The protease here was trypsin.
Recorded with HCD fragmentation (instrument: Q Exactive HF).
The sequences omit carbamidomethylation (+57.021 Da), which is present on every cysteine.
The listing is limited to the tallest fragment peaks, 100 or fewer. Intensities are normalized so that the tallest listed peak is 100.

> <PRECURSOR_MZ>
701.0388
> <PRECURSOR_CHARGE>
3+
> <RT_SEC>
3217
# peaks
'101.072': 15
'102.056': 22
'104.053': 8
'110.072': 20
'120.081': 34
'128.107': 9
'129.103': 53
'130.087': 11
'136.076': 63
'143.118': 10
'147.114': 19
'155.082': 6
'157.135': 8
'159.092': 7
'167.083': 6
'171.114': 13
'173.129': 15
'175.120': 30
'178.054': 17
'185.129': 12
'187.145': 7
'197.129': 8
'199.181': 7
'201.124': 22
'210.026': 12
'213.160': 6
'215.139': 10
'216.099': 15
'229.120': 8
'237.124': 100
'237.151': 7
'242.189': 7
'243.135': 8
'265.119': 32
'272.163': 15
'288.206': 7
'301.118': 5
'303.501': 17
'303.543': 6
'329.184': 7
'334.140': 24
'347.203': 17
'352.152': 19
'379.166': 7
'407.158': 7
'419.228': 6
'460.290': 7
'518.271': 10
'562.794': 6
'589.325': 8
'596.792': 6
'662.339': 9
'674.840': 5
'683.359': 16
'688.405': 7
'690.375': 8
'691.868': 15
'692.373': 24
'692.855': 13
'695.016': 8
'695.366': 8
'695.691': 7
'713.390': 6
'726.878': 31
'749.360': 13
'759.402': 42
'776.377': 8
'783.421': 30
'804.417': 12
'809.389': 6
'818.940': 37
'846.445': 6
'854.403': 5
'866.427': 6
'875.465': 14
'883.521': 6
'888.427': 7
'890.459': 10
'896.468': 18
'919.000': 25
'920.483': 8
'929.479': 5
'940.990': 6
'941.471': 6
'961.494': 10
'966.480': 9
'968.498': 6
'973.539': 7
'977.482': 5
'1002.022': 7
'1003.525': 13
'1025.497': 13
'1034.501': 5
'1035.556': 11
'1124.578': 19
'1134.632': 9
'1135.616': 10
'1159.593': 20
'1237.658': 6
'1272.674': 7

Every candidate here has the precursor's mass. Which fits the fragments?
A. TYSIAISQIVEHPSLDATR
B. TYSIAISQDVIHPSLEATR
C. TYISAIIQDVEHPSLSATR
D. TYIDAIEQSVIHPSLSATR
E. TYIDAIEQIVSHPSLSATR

The answer is A, TYSIAISQIVEHPSLDATR.

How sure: 0.99
Annotation: y_1 at 175.120, y_3 at 347.203, y_6 at 662.339, y_7 at 759.402, y_8 at 896.468, y_9 at 1025.497, y_10 at 1124.578, y_10++ at 562.794, y_11 at 1237.658, y_12++ at 683.359, y_13++ at 726.878, y_14++ at 783.421, y_15++ at 818.940, y_17++ at 919.000, b_2 at 265.119, b_3 at 352.152, y_12-NH3++ at 674.840, b_3-H2O at 334.140, b_5-H2O at 518.271, b_8-H2O at 846.445, a_2 at 237.124, p-NH3+++ at 695.366, IA-CO internal at 157.135, SI-CO internal at 173.129, IA internal at 185.129, SI internal at 201.124, IV internal at 213.160, SQ internal at 216.099, VE internal at 229.120, SIA internal at 272.163, ISQ internal at 329.184, Imm-Q at 101.072, Imm-E at 102.056, Imm-H at 110.072, Imm-Y at 136.076